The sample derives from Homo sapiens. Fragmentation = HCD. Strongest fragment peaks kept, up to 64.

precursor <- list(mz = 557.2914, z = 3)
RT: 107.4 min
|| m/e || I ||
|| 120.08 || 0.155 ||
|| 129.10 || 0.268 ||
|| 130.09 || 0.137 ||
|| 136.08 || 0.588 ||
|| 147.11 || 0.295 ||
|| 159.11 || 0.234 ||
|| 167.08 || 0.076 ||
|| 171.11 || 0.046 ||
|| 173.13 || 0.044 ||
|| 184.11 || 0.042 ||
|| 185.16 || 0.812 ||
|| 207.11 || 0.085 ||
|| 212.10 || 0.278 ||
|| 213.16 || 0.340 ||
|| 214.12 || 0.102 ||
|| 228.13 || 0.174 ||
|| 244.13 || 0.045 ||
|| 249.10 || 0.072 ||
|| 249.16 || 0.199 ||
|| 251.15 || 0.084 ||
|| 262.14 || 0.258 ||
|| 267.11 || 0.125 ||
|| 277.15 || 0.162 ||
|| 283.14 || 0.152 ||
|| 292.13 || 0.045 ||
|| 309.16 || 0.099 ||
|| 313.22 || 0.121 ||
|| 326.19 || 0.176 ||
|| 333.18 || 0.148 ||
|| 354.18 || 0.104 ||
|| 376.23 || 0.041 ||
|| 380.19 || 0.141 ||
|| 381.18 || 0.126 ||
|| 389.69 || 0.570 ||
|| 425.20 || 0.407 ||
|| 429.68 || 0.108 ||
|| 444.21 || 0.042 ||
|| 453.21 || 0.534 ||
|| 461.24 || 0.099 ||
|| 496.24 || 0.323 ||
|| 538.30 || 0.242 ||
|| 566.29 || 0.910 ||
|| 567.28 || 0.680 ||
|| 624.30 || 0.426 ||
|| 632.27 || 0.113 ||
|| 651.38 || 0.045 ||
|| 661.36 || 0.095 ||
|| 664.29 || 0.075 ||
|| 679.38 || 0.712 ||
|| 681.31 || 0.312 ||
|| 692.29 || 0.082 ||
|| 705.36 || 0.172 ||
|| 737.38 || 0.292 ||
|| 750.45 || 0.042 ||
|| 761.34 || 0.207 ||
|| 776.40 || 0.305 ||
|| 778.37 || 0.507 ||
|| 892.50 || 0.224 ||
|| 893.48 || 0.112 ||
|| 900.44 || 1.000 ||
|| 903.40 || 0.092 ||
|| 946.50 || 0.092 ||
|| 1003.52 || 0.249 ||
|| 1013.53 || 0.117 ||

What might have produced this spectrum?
{"SVEHIIVNPNAAYDK": "99%"}

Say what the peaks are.
ion	m/z
y1-H2O+	129.10
y1-NH3+	130.09
Y immonium	136.08
y1+	147.11
a2+	159.11
int NP-CO	184.11
int IV-CO	185.16
int NP	212.10
int IV	213.16
int VN	214.12
y2-H2O+	244.13
int EH-H2O	249.10
int HI	251.15
y2+	262.14
int EH	267.11
int PNA	283.14
int PNAA	354.18
int EHI	380.19
y7-NH3++	381.18
y7++	389.69
y3+	425.20
b4+	453.21
y4+	496.24
a5+	538.30
b5+	566.29
y5+	567.28
int PNAAYD	632.27
a6+	651.38
b6-H2O+	661.36
y6-NH3+	664.29
b6+	679.38
y7-NH3+	761.34
y7+	778.37

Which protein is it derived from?
Dynactin subunit 2 (DCTN2, Q13561), residues 42 to 56.

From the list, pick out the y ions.
y1, y2, y3, y4, y5 and y7.

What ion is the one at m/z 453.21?
The ion observed at m/z 453.21 is b4+. It represents the first 4 residues (SVEH), charge 1+.